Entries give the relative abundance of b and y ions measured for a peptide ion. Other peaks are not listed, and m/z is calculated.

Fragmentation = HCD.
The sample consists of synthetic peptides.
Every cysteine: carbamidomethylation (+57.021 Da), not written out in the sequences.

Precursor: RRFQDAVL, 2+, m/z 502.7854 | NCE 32
(873.469, 1) "b7" | (774.401, 3) "b6" | (703.363, 2) "b5" | (460.278, 1) "b3" | (437.238, 21) "b7++"
(387.704, 26) "b6++" | (352.185, 100) "b5++" | (313.210, 2) "b2" | (294.672, 3) "b4++" | (231.170, 4) "y2"
(132.102, 6) "y1"

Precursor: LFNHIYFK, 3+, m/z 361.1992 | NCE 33
(821.430, 5) "y6" | (707.388, 13) "y5" | (570.329, 18) "y4" | (512.262, 16) "b4" | (484.753, 5) "y7++"
(468.242, 5) "b7++" | (457.245, 42) "y3" | (411.219, 13) "y6++" | (354.197, 22) "y5++" | (294.181, 48) "y2"
(261.160, 12) "b2" | (147.113, 100) "y1"

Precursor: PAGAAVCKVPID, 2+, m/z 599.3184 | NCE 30
(1100.577, 7) "y11" | (1029.540, 14) "y10" | (901.481, 12) "y8" | (854.455, 54) "b9" | (830.444, 9) "y7"
(755.387, 18) "b8" | (731.376, 15) "y6" | (627.292, 5) "b7" | (571.345, 5) "y5" | (532.800, 14) "b11++"
(476.258, 27) "b10++" | (467.261, 23) "b6" | (443.250, 6) "y4" | (427.731, 10) "b9++" | (368.193, 35) "b5"
(344.182, 100) "y3" | (297.156, 27) "b4" | (247.129, 5) "y2" | (226.119, 24) "b3" | (169.097, 26) "b2"
(134.045, 6) "y1"

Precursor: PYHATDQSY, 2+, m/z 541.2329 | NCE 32
(900.385, 16) "b8" | (813.353, 35) "b7" | (685.294, 50) "b6" | (570.267, 16) "b5" | (469.219, 19) "b4"
(450.696, 7) "b8++" | (407.180, 20) "b7++" | (398.182, 38) "b3" | (397.172, 3) "y3" | (343.151, 27) "b6++"
(285.637, 4) "b5++" | (269.113, 54) "y2" | (261.123, 3) "b2" | (182.081, 100) "y1"

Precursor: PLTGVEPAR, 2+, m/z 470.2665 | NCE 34
(842.473, 29) "y8" | (729.389, 100) "y7" | (694.377, 3) "b7" | (628.341, 33) "y6" | (571.320, 8) "y5"
(472.251, 13) "y4" | (369.213, 4) "b4" | (343.209, 26) "y3" | (312.192, 5) "b3" | (211.144, 28) "b2"
(175.119, 26) "y1"

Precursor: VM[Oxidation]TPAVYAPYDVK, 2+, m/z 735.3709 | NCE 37
(1223.631, 4) "y11" | (1122.583, 15) "y10" | (1025.530, 8) "y9" | (954.493, 11) "y8" | (855.425, 24) "y7"
(692.361, 30) "y6" | (621.324, 100) "y5" | (615.317, 1) "b6" | (561.795, 3) "y10++" | (524.271, 6) "y4"
(516.249, 2) "b5" | (361.208, 18) "y3" | (348.159, 23) "b3" | (247.111, 79) "b2" | (246.181, 31) "y2"
(147.113, 16) "y1"

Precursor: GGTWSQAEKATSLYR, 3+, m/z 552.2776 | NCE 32
(1253.648, 1) "y11" | (1166.616, 2) "y10" | (1038.558, 10) "y9" | (967.521, 8) "y8" | (838.478, 13) "y7"
(770.891, 5) "y13++" | (740.857, 3) "b14++" | (720.367, 41) "y12++" | (710.383, 39) "y6" | (639.346, 35) "y5"
(627.328, 100) "y11++" | (583.812, 12) "y10++" | (538.298, 27) "y4" | (519.783, 16) "y9++" | (484.264, 3) "y8++"
(451.266, 7) "y3" | (419.743, 9) "y7++" | (402.177, 2) "b4" | (338.182, 7) "y2" | (320.177, 1) "y5++"
(216.098, 21) "b3" | (175.119, 10) "y1" | (115.050, 3) "b2"

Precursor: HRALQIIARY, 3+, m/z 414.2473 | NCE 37
(763.446, 5) "y6" | (719.431, 6) "b6" | (635.388, 36) "y5" | (606.347, 53) "b5" | (552.338, 6) "y9++"
(522.303, 100) "y4" | (478.288, 65) "b4" | (409.219, 88) "y3" | (382.227, 2) "y6++" | (365.204, 33) "b3"
(338.182, 5) "y2" | (303.677, 96) "b5++" | (294.167, 35) "b2" | (261.655, 2) "y4++" | (239.648, 31) "b4++"
(183.106, 38) "b3++" | (182.081, 7) "y1" | (147.587, 51) "b2++"